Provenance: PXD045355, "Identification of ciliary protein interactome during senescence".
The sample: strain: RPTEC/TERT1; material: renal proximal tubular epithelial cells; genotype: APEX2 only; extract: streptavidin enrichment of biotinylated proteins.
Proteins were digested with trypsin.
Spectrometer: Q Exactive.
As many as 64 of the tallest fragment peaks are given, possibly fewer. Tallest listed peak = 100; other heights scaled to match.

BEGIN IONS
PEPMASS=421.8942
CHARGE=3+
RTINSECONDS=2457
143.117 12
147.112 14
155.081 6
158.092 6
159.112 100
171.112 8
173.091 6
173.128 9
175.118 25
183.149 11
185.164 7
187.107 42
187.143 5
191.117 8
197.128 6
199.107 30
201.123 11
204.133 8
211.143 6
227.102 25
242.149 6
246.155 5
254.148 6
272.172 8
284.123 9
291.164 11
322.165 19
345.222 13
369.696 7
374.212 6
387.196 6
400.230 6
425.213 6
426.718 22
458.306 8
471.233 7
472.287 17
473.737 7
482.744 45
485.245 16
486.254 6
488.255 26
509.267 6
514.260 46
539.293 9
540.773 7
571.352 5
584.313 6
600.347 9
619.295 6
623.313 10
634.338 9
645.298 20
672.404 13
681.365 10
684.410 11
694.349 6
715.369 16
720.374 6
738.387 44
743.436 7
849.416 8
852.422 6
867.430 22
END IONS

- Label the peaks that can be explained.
  147.112 y(1), 204.133 y(2), 291.164 y(3), 485.245 y(5), 584.313 y(6), 681.365 y(7), 738.387 y(8), 369.696 y(8)(2+), 867.430 y(9), 482.744 y(10)(2+), 322.165 y(10)(3+), 187.107 b(2), 720.374 y(8)-18, 849.416 y(9)-18, 425.213 y(9)-18(2+), 473.737 y(10)-18(2+), 159.112 a(2), 155.081 int. GP, 183.149 int. LP-28, 197.128 int. PV, 199.107 int. PE-28, 211.143 int. LP, 227.102 int. PE, 254.148 int. GPV, 284.123 int. PEG

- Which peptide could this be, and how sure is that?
  SVLPEGPVGHSGK (prob. 99%)